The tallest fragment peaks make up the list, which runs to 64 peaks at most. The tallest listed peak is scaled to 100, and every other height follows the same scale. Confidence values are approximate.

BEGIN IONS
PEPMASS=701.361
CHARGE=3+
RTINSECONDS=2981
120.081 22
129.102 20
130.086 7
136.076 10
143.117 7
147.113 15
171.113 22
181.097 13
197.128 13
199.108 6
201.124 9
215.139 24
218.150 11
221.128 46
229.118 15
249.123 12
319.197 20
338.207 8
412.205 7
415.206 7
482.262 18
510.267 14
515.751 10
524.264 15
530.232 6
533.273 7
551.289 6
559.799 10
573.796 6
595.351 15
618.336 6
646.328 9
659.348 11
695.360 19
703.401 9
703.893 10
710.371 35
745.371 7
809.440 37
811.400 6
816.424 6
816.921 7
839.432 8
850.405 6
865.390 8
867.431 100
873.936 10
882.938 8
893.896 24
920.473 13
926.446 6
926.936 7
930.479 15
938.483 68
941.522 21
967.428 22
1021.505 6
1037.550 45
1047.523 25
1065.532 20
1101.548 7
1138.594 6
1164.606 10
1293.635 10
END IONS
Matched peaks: none made
Possible identities: no confident match

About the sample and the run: Species in the dataset: Homo sapiens and Mus musculus. The sample: strain: C57BL/6; material: cerebellum; genotype: Sacs knockout; extract: whole tissue lysate (8 M urea); method: Orbitrap Exploris 480. The protease used was trypsin. Frag. method: HCD.